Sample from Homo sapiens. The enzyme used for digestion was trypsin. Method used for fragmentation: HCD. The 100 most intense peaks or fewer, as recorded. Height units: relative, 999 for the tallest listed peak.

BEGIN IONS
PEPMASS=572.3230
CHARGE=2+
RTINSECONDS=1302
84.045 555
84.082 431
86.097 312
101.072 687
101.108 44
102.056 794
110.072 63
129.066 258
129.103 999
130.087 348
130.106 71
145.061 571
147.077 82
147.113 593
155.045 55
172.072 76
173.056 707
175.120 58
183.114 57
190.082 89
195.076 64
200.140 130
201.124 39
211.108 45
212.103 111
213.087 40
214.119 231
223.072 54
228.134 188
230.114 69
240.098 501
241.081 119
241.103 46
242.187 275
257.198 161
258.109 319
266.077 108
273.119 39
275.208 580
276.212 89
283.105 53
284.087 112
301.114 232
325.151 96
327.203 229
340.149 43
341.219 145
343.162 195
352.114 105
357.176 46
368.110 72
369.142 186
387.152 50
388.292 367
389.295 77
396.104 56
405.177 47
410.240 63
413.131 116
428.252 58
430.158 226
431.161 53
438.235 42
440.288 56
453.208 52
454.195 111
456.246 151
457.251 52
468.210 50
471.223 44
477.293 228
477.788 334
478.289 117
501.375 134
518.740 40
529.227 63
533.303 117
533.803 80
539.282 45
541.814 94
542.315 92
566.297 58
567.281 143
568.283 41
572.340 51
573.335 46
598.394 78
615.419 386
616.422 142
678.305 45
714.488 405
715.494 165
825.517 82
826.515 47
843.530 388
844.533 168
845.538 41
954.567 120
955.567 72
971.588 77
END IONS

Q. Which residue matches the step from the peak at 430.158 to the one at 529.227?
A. That is a gap of 99.069, so it matches valine (V) (residue mass 99.068).

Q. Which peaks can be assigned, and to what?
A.
m/z 147.113: y1
m/z 275.208: y2
m/z 388.292: y3
m/z 501.375: y4
m/z 615.419: y5
m/z 714.488: y6
m/z 843.530: y7
m/z 971.588: y8
m/z 173.056: b1
m/z 301.114: b2
m/z 430.158: b3
m/z 529.227: b4
m/z 129.103: y1-H2O
m/z 130.087: y1-NH3
m/z 257.198: y2-H2O
m/z 598.394: y5-NH3
m/z 825.517: y7-H2O
m/z 954.567: y8-NH3
m/z 477.293: y8-H2O 2+
m/z 477.788: y8-NH3 2+
m/z 283.105: b2-H2O
m/z 284.087: b2-NH3
m/z 413.131: b3-NH3
m/z 145.061: a1
m/z 273.119: a2
m/z 200.140: int(NI-CO)
m/z 214.119: int(VN)
m/z 228.134: int(NI)
m/z 230.114: int(QE-CO)
m/z 240.098: int(QE-H2O)
m/z 242.187: int(LK)
m/z 258.109: int(QE)
m/z 325.151: int(EVN-H2O)
m/z 327.203: int(VNI)
m/z 341.219: int(NIL)
m/z 343.162: int(EVN)
m/z 357.176: int(QEV)
m/z 440.288: int(VNIL)
m/z 456.246: int(EVNI)
m/z 471.223: int(QEVN)
m/z 84.045: immonium E-H2O
m/z 84.082: immonium K-NH3
m/z 86.097: immonium L/I
m/z 101.072: immonium Q
m/z 101.108: immonium K
m/z 102.056: immonium E
m/z 130.106: y1-H2O iso1
m/z 241.103: int(QE-H2O) iso1
m/z 276.212: y2 iso1
m/z 389.295: y3 iso1
m/z 431.161: b3 iso1
m/z 457.251: int(EVNI) iso1
m/z 478.289: y8-NH3 2+ iso1
m/z 616.422: y5 iso1
m/z 715.494: y6 iso1
m/z 826.515: y7-H2O iso1
m/z 844.533: y7 iso1
m/z 845.538: y7 iso2
m/z 955.567: y8-NH3 iso1

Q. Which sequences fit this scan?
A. (+43.01)-EQEVNILKK (confident)

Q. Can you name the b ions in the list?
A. b1, b2, b3 and b4.